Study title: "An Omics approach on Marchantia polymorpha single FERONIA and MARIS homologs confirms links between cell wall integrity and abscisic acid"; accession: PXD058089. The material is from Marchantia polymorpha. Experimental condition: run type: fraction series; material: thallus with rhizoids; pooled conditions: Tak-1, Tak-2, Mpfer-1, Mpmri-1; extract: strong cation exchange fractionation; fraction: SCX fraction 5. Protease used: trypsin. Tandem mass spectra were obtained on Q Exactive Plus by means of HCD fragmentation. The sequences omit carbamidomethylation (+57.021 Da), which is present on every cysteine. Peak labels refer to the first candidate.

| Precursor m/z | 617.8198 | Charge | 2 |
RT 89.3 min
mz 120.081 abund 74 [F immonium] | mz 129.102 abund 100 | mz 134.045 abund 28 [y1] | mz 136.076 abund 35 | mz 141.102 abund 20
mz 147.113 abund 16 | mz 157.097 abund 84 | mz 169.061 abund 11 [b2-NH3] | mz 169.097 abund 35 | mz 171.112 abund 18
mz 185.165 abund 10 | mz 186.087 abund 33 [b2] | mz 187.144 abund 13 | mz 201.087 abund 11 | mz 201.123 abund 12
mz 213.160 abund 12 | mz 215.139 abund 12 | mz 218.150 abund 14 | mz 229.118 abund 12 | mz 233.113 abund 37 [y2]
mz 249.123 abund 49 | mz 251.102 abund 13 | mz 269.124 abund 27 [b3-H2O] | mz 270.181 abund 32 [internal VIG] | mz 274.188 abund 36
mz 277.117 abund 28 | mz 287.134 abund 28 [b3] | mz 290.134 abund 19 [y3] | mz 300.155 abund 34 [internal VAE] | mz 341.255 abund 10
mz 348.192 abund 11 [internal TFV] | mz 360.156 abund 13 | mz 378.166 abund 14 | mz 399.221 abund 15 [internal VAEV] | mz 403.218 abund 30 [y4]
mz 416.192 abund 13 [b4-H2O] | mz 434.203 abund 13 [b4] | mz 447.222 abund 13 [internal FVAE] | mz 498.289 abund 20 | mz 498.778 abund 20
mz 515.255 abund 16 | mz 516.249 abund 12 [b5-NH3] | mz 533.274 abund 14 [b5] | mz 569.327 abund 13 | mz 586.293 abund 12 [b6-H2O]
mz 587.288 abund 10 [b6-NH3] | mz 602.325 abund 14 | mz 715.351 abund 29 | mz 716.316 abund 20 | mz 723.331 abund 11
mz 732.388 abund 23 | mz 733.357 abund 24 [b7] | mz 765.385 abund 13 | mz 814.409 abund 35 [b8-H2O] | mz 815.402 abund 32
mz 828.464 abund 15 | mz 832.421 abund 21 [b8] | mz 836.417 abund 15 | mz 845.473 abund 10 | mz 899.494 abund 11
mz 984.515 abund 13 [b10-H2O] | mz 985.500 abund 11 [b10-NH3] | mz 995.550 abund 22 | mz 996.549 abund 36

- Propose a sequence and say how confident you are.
  ANTFVAEVIGVD
Conf.: firm

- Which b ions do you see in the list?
  b2, b3, b4, b5, b7 and b8.

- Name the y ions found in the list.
  y1, y2, y3 and y4.